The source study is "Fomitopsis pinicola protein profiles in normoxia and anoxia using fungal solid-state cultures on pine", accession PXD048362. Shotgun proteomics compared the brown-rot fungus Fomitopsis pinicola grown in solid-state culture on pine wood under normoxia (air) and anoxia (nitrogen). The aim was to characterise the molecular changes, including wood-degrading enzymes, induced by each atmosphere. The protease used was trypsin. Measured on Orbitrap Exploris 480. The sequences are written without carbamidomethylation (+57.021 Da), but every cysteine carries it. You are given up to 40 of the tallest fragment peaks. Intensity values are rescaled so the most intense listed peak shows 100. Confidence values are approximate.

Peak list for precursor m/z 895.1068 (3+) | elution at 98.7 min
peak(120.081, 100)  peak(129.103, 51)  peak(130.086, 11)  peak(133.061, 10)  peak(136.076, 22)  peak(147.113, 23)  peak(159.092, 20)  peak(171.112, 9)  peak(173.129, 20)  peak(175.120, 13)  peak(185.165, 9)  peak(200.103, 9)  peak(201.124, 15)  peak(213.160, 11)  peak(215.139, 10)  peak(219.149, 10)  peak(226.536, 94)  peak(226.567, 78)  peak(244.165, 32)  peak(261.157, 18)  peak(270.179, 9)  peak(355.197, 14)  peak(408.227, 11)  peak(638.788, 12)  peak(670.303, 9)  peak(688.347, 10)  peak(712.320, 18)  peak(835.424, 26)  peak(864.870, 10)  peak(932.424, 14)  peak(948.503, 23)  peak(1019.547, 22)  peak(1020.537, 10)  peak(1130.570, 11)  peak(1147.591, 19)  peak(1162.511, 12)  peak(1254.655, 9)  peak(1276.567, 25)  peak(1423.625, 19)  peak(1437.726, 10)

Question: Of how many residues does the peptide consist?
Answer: 22 residues in total.

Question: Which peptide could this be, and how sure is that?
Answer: VFQQEHYTENFIQAIFDSIEPK [99%]

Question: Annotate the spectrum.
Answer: {"imm(F)": 120.081, "y1-H2O": 129.103, "y1-NH3": 130.086, "imm(Y)": 136.076, "y1": 147.113, "internal SI-CO": 173.129, "internal QA": 200.103, "internal SI": 201.124, "a2": 219.149, "y2": 244.165, "y3-H2O": 355.197, "b10 2+": 638.788, "y6": 688.347, "b11 2+": 712.320, "y7": 835.424, "b7": 932.424, "y8": 948.503, "y9": 1019.547, "y10-NH3": 1130.570, "y10": 1147.591, "b9": 1162.511, "b10": 1276.567, "b11": 1423.625}

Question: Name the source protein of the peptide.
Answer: phosphoglucomutase (alpha-D-glucose-1,6-bisphosphate-dependent) (FOMPIDRAFT_1022996, S8EFE5, Fomitopsis schrenkii), residues 29 to 50.

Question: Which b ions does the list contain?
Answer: b7, b9, b10 and b11.